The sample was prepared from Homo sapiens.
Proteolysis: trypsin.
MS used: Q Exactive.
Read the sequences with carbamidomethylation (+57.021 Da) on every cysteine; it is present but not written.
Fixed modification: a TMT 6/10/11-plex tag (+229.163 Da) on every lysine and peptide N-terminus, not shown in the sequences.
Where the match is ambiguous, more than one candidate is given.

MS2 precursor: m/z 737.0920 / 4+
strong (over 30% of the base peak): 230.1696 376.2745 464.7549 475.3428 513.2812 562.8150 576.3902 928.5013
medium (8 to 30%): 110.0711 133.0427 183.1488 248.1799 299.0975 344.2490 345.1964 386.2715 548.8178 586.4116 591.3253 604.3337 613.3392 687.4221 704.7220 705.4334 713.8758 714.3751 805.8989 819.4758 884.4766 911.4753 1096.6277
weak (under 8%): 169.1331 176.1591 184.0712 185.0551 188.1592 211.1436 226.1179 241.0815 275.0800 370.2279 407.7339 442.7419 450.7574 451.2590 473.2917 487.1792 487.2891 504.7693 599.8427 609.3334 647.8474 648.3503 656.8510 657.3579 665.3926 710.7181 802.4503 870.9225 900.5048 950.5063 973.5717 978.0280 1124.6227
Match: RPTETNPVTSNS(ph)DEECNETVK
P(correct): 75%
Also possible: RPTETNPVTS(ph)NSDEECNETVK - 15%; RPTETNPVT(ph)SNSDEECNETVK - 10%
Same sequence; the site is what is uncertain.
Matched peaks, taking the likeliest candidate: 133.0427 = immonium C(cam), 230.1696 = whole tag, 275.0800 = int(CN), 376.2745 = y_1, 386.2715 = b_1, 407.7339 = b_5++, 464.7549 = b_6++, 475.3428 = y_2, 504.7693 = b_7-NH3++, 513.2812 = b_7++, 562.8150 = b_8++, 576.3902 = y_3, 604.3337 = b_9-H2O++, 613.3392 = b_9++, 647.8474 = b_10-H2O++, 648.3503 = b_10-H2O++ isotope, 656.8510 = b_10++, 657.3579 = b_10++ isotope, 687.4221 = y_4-H2O, 705.4334 = y_4, 713.8758 = b_11++, 714.3751 = b_11++ isotope, 802.4503 = y_5-NH3, 805.8989 = b_13-H3PO4++, 819.4758 = y_5, 900.5048 = a_6, 911.4753 = b_6-NH3, 928.5013 = b_6, 1096.6277 = a_8, 1124.6227 = b_8